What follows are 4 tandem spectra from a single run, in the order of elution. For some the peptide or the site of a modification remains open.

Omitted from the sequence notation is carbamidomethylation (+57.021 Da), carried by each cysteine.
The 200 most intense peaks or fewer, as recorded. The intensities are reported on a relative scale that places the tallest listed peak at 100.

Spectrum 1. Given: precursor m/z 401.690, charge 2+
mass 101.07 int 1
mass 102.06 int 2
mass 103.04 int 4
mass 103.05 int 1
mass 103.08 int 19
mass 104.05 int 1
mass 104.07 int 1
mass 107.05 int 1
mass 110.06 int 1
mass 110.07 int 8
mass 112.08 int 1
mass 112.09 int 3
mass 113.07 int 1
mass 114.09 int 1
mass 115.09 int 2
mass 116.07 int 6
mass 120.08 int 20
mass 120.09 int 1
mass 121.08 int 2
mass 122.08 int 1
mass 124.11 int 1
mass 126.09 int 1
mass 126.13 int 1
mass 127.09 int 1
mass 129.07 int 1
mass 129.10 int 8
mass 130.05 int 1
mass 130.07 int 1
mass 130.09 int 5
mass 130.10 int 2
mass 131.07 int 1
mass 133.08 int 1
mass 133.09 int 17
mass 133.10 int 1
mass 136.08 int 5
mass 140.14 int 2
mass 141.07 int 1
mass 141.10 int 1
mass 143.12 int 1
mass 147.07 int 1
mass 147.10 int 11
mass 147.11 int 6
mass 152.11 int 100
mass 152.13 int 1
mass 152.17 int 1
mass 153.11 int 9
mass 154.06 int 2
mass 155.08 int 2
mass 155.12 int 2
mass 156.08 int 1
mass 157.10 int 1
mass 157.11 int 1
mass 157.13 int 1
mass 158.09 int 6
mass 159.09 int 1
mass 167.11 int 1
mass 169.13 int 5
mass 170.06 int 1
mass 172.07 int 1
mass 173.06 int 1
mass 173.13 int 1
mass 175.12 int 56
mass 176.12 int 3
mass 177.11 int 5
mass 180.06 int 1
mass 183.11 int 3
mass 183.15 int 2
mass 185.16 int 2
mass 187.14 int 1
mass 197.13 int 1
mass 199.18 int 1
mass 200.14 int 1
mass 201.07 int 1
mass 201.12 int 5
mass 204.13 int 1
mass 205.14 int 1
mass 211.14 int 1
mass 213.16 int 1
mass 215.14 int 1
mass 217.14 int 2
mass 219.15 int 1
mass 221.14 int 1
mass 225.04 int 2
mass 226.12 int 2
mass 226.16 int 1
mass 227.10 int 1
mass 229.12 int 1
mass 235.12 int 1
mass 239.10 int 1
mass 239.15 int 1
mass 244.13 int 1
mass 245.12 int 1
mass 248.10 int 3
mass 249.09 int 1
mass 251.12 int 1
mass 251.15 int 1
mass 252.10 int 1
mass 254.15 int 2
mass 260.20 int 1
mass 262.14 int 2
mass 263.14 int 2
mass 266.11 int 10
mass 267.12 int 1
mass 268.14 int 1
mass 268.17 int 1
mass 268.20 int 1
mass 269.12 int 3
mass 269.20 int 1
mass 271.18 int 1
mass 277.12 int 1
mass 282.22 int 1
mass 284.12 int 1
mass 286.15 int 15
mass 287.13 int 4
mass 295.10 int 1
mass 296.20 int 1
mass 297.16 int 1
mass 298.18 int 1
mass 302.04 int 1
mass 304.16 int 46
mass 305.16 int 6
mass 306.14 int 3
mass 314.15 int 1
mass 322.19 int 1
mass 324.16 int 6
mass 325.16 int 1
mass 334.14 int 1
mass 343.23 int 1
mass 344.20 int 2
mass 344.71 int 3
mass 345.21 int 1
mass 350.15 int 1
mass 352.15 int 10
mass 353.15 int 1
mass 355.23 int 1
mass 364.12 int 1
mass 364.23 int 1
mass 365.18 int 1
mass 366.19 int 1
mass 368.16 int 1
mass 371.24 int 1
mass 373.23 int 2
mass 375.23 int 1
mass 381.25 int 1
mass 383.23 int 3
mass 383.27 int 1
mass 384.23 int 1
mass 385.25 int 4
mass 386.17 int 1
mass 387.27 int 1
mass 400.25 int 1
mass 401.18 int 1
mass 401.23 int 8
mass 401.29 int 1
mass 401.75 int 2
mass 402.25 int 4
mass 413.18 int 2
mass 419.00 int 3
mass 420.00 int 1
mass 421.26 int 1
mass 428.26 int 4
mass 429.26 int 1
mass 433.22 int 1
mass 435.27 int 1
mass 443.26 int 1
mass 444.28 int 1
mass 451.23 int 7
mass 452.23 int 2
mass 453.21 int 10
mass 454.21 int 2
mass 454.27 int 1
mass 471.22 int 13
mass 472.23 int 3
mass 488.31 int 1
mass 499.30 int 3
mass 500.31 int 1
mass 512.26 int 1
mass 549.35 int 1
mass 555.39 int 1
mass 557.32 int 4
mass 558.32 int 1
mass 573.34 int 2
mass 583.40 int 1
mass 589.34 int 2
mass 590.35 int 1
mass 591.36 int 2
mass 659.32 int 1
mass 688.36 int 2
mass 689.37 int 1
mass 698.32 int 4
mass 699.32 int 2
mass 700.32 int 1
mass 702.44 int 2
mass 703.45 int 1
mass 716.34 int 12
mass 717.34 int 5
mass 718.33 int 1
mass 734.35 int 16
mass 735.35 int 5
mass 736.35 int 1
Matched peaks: no assignments
ID: unknown

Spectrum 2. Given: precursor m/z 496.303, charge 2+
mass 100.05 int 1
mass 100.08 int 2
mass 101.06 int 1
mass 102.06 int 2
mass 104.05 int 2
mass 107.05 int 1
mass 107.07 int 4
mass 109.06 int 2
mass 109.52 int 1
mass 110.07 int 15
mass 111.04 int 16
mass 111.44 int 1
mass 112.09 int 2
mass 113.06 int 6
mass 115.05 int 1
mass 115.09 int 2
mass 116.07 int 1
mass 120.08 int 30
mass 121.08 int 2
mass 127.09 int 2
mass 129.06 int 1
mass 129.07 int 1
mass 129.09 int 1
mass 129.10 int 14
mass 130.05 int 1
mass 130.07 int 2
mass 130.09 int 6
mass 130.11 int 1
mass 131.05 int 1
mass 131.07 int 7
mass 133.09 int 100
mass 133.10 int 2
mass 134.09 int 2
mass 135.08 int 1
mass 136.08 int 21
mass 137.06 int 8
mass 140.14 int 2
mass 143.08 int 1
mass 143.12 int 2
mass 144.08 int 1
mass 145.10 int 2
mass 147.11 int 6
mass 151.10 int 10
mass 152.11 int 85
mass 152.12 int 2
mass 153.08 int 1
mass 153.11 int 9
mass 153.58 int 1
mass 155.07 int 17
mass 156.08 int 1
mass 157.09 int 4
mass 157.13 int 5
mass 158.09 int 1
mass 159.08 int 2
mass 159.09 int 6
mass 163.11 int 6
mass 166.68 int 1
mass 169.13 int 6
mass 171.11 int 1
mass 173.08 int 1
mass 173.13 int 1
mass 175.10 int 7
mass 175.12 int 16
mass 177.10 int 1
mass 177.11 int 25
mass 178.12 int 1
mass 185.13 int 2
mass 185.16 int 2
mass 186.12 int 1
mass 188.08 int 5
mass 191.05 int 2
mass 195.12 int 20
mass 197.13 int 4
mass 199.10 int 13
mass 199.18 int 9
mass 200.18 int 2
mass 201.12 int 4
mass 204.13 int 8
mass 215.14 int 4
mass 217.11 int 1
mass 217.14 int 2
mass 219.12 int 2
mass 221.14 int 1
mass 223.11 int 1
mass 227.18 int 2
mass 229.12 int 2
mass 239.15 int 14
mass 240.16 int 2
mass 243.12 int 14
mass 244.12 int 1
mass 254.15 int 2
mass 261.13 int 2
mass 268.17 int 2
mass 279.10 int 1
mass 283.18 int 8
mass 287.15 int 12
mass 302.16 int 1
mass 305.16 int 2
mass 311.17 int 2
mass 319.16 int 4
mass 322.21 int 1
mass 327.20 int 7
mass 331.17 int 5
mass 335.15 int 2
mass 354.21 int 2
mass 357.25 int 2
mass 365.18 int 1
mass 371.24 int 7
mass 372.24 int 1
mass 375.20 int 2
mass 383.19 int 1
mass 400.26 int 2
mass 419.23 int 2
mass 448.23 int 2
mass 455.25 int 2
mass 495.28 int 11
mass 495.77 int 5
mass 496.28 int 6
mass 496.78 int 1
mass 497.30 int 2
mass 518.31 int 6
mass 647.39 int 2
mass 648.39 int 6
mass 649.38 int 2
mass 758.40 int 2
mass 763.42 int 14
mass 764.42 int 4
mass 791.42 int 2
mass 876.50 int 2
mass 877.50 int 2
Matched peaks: no assignments
ID: unidentified

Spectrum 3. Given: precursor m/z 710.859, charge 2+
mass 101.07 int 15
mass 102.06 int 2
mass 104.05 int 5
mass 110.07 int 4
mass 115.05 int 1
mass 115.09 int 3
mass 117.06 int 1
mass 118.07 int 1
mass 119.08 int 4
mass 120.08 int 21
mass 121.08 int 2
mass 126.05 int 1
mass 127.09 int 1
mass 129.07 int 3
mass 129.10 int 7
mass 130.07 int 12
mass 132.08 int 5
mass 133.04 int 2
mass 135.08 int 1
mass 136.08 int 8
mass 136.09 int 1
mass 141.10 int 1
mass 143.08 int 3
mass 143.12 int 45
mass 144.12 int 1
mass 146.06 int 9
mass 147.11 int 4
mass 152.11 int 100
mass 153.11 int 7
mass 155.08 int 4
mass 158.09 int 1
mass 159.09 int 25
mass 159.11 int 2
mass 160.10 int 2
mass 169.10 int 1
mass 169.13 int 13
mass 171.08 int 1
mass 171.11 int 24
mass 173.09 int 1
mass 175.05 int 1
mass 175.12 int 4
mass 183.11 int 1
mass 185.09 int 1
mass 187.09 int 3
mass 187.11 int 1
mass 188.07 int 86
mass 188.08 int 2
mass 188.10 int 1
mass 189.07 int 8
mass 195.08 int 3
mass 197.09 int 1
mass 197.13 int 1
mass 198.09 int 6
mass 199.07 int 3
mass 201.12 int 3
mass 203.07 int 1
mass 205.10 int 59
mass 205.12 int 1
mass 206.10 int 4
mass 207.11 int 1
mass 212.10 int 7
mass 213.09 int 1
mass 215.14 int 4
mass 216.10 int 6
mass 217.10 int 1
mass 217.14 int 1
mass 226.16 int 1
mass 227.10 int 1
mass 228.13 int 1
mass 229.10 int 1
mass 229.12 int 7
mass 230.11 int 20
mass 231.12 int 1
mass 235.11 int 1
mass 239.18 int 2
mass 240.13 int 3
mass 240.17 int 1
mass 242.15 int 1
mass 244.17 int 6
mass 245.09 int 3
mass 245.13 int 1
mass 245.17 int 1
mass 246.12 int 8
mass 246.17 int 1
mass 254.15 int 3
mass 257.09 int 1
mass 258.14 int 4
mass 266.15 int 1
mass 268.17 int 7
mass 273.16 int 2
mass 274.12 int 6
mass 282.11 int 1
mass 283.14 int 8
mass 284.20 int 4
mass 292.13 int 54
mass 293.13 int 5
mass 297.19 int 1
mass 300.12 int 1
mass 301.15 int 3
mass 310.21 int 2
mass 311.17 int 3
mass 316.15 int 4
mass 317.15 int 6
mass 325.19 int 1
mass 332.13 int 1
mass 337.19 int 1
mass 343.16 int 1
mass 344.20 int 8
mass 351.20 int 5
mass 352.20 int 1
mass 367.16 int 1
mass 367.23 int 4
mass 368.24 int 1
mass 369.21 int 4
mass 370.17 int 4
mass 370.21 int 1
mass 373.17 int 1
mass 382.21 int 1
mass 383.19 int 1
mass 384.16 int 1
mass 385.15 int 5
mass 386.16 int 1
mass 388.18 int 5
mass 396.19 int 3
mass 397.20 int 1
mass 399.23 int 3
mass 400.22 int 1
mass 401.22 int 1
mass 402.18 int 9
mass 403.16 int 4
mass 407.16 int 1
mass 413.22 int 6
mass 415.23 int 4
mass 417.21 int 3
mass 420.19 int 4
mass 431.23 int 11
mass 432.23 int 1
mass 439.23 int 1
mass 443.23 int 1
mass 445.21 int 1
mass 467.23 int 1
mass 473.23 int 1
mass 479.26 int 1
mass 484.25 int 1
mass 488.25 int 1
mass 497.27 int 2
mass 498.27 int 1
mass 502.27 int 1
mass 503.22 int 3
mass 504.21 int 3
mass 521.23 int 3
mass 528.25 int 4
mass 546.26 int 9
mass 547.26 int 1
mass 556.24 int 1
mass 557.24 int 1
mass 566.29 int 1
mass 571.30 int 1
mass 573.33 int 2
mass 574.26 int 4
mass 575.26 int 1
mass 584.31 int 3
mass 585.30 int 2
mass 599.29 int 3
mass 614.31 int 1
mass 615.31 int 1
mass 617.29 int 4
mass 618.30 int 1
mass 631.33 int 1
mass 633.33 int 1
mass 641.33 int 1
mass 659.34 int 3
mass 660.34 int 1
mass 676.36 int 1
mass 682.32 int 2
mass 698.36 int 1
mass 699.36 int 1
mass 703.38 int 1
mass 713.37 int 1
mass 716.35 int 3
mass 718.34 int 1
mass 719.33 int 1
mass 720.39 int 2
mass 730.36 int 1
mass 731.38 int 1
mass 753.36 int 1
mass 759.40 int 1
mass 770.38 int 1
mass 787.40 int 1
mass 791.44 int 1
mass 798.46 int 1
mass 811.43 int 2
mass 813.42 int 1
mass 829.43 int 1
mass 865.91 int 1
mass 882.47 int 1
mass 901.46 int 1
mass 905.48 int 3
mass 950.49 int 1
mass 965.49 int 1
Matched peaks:
- imm(Q), 101.07
- imm(F), 120.08
- imm(F) isotope, 121.08
- a2, 143.12
- a2 isotope, 144.12
- imm(W), 159.09
- imm(W) isotope, 160.10
- b2, 171.11
- y1-H2O, 187.09
- y1, 205.10
- y1 isotope, 206.10
- y2-H2O, 274.12
- internal-ATQ-H2O, 283.14
- b3, 284.20
- y2, 292.13
- y2 isotope, 293.13
- internal-ATQ, 301.15
- internal-LDS, 316.15
- internal-TQS, 317.15
- internal-K[+68.0262]AT-H2O, 351.20
- internal-K[+68.0262]AT-H2O isotope, 352.20
- internal-K[+68.0262]AT, 369.21
- internal-K[+68.0262]AT isotope, 370.21
- internal-ATQS, 388.18
- b4, 399.23
- y3-H2O, 402.18
- y3-NH3, 403.16
- internal-SFK[+68.0262]-H2O, 413.22
- b7 2+, 415.23
- y3, 420.19
- internal-SFK[+68.0262], 431.23
- internal-SFK[+68.0262] isotope, 432.23
- internal-K[+68.0262]ATQ, 497.27
- internal-SFK[+68.0262]A, 502.27
- y4-H2O, 503.22
- y4-NH3, 504.21
- y4, 521.23
- internal-DSFK[+68.0262], 546.26
- internal-DSFK[+68.0262] isotope, 547.26
- y5-H2O, 574.26
- b6-H2O, 615.31
- y10-NH3 2+, 617.29
- b6, 633.33
- y6-H2O, 770.38
- b7-H2O, 811.43
- b7, 829.43
- b8-H2O, 882.47
ID: GILDSFK[+68.0262]ATQSW (good, 95%)

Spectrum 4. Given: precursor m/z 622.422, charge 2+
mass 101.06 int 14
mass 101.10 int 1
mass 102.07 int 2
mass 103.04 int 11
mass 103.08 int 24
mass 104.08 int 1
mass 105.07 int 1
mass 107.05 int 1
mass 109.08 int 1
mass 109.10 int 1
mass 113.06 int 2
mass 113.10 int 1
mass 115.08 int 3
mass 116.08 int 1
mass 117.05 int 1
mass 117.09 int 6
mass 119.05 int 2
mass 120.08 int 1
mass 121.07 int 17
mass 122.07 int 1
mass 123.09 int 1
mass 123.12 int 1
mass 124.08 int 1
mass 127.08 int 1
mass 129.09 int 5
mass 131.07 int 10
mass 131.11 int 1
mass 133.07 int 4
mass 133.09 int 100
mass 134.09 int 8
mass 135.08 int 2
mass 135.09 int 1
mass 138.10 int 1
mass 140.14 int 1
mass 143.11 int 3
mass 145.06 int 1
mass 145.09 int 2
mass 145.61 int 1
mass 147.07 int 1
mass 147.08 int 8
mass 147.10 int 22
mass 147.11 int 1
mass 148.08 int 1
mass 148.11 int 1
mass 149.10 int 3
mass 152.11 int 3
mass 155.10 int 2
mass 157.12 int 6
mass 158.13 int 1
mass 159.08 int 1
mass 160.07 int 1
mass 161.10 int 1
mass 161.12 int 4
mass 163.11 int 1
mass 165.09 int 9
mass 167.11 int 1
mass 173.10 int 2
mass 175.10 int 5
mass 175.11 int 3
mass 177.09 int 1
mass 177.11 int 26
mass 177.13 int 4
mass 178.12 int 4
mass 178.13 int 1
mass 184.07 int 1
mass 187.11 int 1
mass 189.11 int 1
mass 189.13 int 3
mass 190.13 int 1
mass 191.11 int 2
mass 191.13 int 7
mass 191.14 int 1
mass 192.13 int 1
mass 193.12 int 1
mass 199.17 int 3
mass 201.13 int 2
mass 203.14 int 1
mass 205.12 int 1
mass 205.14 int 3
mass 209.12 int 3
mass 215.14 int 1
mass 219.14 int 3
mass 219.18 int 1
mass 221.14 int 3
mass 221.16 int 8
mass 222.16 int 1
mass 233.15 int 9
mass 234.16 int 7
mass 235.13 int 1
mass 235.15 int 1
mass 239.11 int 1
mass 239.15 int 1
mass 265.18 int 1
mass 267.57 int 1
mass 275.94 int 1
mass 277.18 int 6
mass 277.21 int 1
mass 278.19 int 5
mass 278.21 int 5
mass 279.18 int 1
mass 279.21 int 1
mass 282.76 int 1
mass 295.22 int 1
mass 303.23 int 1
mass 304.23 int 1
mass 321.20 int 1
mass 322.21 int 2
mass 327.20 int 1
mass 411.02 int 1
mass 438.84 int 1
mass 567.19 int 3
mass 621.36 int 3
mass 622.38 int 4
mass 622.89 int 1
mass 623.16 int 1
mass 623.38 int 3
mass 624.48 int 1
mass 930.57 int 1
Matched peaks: no assignments
ID: not identified

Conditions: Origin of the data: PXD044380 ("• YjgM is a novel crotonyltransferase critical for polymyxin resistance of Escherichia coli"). Biological source: Escherichia coli. The study asks whether lysine crotonylation occurs in Escherichia coli and how the crotonyltransferase YjgM affects polymyxin resistance through crotonylation of PmrA. Crotonylated peptides were enriched from whole-cell protein digests and analysed by LC-MS/MS. Only one wild-type run is deposited here. Conditions of this sample: material: whole-cell protein; genotype: wild type; extract: crotonyl-lysine peptide enrichment. The peptides come from proteins digested with trypsin. Recorded with HCD fragmentation (instrument: Q Exactive).